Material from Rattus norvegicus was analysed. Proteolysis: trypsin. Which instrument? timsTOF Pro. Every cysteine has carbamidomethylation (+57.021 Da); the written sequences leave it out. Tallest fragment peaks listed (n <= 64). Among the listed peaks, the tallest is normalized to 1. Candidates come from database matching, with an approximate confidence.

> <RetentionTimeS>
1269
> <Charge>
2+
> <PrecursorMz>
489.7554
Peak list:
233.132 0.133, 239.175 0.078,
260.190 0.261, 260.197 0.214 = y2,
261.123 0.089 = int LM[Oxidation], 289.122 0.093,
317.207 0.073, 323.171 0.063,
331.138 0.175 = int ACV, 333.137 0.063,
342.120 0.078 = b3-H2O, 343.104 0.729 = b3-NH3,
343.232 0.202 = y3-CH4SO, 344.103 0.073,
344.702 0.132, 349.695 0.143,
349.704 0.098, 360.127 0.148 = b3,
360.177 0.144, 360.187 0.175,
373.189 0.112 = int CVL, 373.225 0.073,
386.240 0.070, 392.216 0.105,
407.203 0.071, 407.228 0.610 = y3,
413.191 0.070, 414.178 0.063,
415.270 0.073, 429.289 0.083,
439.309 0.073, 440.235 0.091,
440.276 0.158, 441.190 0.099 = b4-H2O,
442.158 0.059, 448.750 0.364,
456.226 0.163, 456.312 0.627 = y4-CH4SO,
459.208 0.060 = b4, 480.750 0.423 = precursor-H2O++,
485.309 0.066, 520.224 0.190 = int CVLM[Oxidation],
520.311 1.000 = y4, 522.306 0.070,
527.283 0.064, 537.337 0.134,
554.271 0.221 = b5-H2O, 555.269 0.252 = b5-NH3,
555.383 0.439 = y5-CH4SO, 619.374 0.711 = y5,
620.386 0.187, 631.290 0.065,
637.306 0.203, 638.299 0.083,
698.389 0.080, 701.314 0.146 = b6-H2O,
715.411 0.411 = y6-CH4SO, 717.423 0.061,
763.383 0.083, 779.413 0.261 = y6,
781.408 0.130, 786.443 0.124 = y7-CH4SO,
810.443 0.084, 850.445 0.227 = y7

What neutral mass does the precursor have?
(m/z − 1.00728) × 2 = 977.496 Da.

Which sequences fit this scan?
QACVLM[Oxidation]IK, probability 0.99

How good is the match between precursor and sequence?
m/z (calc) = 489.7592; error = -7.7 ppm.

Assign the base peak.
The peak at m/z 520.311 comes from y4, that is, the last 4 residues (LMIK), charge 1+.

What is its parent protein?
Myosin-9 (Myh9, Q62812), residues 738 to 745.